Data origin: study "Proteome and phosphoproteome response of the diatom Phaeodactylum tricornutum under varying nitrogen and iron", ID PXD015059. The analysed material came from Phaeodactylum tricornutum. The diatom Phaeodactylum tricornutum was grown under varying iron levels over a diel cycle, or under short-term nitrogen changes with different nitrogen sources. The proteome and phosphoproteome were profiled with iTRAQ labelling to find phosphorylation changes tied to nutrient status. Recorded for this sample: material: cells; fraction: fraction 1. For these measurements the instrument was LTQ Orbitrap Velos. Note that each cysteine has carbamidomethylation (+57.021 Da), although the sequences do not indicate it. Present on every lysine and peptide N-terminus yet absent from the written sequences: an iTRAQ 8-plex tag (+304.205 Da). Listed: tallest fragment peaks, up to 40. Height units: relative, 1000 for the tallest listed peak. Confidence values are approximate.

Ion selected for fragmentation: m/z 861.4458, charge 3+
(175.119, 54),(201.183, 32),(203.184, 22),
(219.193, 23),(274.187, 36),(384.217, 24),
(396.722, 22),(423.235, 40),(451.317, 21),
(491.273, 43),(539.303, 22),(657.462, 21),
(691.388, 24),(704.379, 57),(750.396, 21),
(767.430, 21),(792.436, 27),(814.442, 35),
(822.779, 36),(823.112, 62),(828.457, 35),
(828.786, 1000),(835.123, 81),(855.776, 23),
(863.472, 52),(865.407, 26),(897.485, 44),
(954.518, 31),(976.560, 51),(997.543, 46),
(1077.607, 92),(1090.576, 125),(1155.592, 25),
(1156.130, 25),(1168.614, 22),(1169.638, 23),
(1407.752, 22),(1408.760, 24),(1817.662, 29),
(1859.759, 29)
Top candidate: not identified
Observed mass: 2581.316 Da